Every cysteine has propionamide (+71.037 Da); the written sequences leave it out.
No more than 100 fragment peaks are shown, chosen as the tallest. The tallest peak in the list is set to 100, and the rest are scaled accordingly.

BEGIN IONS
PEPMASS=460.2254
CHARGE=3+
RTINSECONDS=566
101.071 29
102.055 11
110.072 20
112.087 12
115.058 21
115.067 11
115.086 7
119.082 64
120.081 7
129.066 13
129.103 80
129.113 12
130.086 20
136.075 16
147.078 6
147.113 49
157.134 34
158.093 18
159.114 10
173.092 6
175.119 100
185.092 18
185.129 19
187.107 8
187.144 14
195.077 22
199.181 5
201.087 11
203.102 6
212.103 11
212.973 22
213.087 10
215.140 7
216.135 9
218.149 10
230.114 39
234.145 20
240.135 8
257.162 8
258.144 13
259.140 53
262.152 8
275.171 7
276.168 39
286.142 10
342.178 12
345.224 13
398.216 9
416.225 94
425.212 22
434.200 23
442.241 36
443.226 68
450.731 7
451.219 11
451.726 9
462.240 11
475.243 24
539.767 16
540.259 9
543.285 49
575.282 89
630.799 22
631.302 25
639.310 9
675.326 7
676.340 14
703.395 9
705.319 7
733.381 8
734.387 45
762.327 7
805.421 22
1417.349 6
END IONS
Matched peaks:
y1 147.113
y2 275.171
y7^2 475.243
y8^2 539.767
y9^2 575.282
y10^2 639.310
b2 230.114
y1-H2O 129.103
y1-NH3 130.086
y2-H2O 257.162
y2-NH3 258.144
y9-CH4SO^2 543.285
y10-NH3^2 630.799
b2-H2O 212.103
b2-NH3 213.087
Imm-Q 101.071
Imm-E 102.055
Imm-R-NH3 112.087
Imm-R 129.113
y10-NH3^2 13C 631.302
Proposed sequence: TQAEEREM(+15.99)IQK (confidence 0.99)
Theoretical neutral mass: 1377.6558 Da; Mass error: -1.1 ppm; Bond coverage: 6 of 10; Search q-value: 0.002

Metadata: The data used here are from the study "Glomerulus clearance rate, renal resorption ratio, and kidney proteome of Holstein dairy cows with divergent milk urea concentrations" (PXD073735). The origin of the sample is Bos taurus. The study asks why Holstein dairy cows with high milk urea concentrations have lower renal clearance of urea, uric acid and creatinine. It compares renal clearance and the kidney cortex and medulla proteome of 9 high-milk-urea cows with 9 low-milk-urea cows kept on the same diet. Sample conditions: strain: German Holstein; material: kidney cortex and medulla; medium: total mixed ration, 15% crude protein. The protease here was trypsin. Measurements were performed with Q Exactive HF as the instrument.